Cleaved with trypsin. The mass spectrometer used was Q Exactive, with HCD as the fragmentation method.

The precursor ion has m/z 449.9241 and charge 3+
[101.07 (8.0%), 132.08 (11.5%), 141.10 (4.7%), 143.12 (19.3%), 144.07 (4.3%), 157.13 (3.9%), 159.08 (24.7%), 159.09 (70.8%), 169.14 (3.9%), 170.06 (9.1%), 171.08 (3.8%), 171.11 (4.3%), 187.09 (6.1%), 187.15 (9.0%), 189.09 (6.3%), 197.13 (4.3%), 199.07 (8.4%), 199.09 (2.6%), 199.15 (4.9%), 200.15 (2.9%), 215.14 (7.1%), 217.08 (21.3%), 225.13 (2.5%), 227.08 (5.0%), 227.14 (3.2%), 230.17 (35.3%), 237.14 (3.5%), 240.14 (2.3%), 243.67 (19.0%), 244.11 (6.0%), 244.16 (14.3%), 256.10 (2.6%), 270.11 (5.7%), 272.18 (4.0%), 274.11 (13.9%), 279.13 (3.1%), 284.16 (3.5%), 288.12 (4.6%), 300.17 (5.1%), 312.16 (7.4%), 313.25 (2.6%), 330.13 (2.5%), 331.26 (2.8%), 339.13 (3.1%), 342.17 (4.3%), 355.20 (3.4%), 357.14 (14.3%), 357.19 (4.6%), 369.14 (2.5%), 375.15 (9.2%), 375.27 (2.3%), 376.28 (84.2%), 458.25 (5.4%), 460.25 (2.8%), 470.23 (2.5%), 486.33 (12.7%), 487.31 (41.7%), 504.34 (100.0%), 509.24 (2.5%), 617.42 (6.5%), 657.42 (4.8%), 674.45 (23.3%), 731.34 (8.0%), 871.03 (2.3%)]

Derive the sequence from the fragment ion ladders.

The precursor ion (m/z 449.9241, charge 3+) has a neutral mass of 1346.750 Da.

The y ladder begins at 19.018 (water plus a proton) and is read from the C-terminus:
y1 376.28: +357.26 = K(+229.16)
y2 504.34: +128.06 = Q
y3 617.42: +113.08 = L/I
y4 674.45: +57.03 = G
Mass difference, last y ion to MH+: 673.31 = a stretch of undetermined residues

Starting from a proton (1.007), the b series reads from the N-terminus:
b2 159.08: +158.07 = perhaps A + S, or G + T (order unknown)
b3 274.11: +115.03 = D
b4 375.15: +101.04 = T
b? 731.34: +356.19 = a stretch of undetermined residues
Final b -> MH+ less water: 598.41 = a stretch of undetermined residues

From b 375.15, y 674.45 and the neutral mass: 299.17 = perhaps L/I + W (order unknown)

From these steps alone: [158.07]DT[299.17]GLQK[+229.1629]. Mass does not tell L from I, so L stands for either.

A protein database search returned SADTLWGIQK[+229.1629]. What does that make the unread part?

158.07 Da is SA, whose residues add up to 158.069.
299.17 Da is LW, whose residues add up to 299.163.
Peptide mass: 1346.740 Da (calculated).

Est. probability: 0.99
Annotation: 101.07 imm(Q); 143.12 int GI-CO; 159.08 b2; 159.09 imm(W); 171.11 int GI; 187.15 int TL-CO; 189.09 int DT-CO; 197.13 int TL-H2O; 199.07 int DT-H2O; 215.14 int TL; 217.08 int DT; 230.17 intact tag; 244.11 int WG; 244.16 y2-NH3²⁺; 256.10 b3-H2O; 270.11 int ADT-H2O; 272.18 int LW-CO; 274.11 b3; 288.12 int ADT; 300.17 int LW; 357.14 b4-H2O; 357.19 int LWG; 375.15 b4; 376.28 y1; 458.25 int TLWG; 470.23 b5-H2O; 486.33 y2-H2O; 487.31 y6²⁺; 504.34 y2; 617.42 y3; 657.42 y4-NH3; 674.45 y4; 731.34 b7